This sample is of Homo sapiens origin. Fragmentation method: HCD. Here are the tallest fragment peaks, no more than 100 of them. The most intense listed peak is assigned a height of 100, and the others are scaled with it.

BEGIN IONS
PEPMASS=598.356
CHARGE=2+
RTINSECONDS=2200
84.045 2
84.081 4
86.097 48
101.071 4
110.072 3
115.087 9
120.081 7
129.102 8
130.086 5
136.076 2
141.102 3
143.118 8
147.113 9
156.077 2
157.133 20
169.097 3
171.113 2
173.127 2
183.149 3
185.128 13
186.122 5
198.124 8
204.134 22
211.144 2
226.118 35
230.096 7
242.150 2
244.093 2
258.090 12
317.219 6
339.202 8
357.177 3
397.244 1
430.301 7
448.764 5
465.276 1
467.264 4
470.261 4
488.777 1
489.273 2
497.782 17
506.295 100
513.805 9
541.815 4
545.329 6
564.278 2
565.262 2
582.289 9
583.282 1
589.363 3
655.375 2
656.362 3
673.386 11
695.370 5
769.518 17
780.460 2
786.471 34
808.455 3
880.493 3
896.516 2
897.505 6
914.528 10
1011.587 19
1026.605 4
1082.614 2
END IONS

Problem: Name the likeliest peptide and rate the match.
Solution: IAPQIQDLLGK (confident)

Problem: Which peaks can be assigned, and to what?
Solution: 506.295: y9++, 86.097: imm(L/I), 226.118: PQ internal, 786.471: y7, 204.134: y2, 157.133: a2, 1011.587: y9, 497.782: y9-NH3++, 185.128: b2, 673.386: y6, 914.528: y8, 582.289: PQIQD internal, 147.113: y1, 339.202: PQI internal, 129.102: y1-H2O, 143.118: LG-CO internal, 198.124: PQ-CO internal, 430.301: y4, 317.219: y3, 545.329: y5, 897.505: y8-NH3, 448.764: y8-H2O++, 186.122: y2-H2O, 130.086: y1-NH3, 695.370: PQIQDL internal, 84.081: imm(K-NH3), 541.815: y10++, 467.264: PQIQ internal, 470.261: IQDL internal, 101.071: imm(Q), 357.177: IQD internal, 169.097: AP internal, 656.362: y6-NH3, 141.102: AP-CO internal, 84.045: imm(Q-NH3), 242.150: QI internal, 1082.614: y10, 171.113: LG internal, 655.375: y6-H2O, 244.093: QD internal, 896.516: y8-H2O

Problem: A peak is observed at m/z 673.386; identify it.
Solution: mz=673.386; ion=y6; description=the last 6 residues (QDLLGK), charge 1+